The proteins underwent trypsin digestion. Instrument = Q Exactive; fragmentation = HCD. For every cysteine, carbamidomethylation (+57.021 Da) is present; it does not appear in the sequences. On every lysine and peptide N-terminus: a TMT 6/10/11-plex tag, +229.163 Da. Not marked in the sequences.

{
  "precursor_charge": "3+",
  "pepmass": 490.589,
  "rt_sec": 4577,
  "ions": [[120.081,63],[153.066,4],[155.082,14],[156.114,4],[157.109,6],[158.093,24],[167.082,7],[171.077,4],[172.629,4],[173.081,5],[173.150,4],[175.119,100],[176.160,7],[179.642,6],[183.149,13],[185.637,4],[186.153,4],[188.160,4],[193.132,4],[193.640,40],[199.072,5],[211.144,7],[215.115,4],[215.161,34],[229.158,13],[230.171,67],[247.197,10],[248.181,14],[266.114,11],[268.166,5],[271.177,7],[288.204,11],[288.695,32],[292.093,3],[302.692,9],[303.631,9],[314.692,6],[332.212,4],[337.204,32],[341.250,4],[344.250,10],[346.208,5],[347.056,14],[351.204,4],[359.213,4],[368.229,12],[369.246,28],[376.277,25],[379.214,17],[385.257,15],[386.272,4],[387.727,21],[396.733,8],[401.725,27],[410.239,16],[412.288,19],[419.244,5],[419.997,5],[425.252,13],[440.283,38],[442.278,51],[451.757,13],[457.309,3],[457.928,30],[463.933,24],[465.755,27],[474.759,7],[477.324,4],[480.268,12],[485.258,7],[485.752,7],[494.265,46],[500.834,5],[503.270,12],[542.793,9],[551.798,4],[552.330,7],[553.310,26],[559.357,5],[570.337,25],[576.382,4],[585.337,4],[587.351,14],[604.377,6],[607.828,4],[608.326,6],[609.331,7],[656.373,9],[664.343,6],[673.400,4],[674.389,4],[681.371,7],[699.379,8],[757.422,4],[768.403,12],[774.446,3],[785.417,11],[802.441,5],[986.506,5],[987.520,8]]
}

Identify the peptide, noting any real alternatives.
RAFS[Phospho]EQGPLR, probability 99%

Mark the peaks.
175.12 [y1] | 230.17 [whole tag] | 120.08 [immonium F] | 442.28 [y4] | 494.27 [b7-H3PO4++] | 193.64 [b1++] | 440.28 [b2-NH3] | 337.20 [b4-H3PO4++] | 457.93 [prec-H3PO4+++] | 465.76 [b6-H3PO4++] | 401.73 [b5-H3PO4++] | 553.31 [y5-NH3] | 570.34 [y5] | 158.09 [y1-NH3] | 385.26 [y3] | 155.08 [internal GP] | 587.35 [b3-NH3] | 229.16 [b2++] | 183.15 [internal PL-CO] | 425.25 [y4-NH3] | 368.23 [y3-NH3] | 768.40 [y7-H3PO4] | 288.20 [y2] | 302.69 [b3++] | 542.79 [b8-H3PO4++] | 987.52 [b7-H3PO4] | 699.38 [y6] | 681.37 [y6-H2O] | 211.14 [internal PL] | 271.18 [y2-NH3] | 604.38 [b3] | 157.11 [y1-H2O] | 268.17 [internal GPL] | 802.44 [b5-H3PO4] | 986.51 [y9-H3PO4] | 193.13 [y3++] | 673.40 [b4-H3PO4] | 386.27 [b1] | 576.38 [a3] | 457.31 [b2]

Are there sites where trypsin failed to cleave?
1 left uncut: after R1.